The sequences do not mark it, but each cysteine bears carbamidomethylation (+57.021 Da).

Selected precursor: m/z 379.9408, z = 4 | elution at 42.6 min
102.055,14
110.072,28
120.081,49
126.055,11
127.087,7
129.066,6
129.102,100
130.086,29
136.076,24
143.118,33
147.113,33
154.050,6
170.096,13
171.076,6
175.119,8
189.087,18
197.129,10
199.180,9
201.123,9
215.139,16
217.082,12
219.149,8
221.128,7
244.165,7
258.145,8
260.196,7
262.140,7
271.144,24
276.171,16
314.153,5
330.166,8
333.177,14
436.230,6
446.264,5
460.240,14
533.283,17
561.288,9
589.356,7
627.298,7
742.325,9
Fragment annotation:
| m/z | ion |
|---|---|
| 102.055 | imm. E |
| 110.072 | imm. H |
| 120.081 | imm. F |
| 129.102 | y1-H2O |
| 130.086 | y1-NH3 |
| 147.113 | y1 |
| 189.087 | a2 |
| 217.082 | b2 |
| 258.145 | y2-H2O |
| 330.166 | b3 |
| 333.177 | y3 |
| 446.264 | y4 |
| 561.288 | y5 |
Candidate: SEIAHRFN(+0.98)DLGEK (fairly high, 85%); or SEIAHR(+0.98)FNDLGEK (very low, 10%)
Modified residues: deamidation on N8
Molecular formula: C65H101N19O23
Calculated monoisotopic mass: 1515.7318 Da
Mass error: +1.5 ppm
Organism: Equus caballus
Precursor neutral mass: 1515.734 Da
Order not shown by the fragments: S1-E2, A4-N8, G11-E12

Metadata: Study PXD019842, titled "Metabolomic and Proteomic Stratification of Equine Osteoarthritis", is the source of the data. Sample source (organism): Equus caballus. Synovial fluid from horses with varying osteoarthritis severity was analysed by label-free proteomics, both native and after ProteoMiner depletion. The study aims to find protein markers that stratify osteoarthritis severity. Experimental condition: material: synovial fluid; extract: ProteoMiner depleted. Proteins were cut into peptides with trypsin. The experiment used Q Exactive as its mass spectrometer.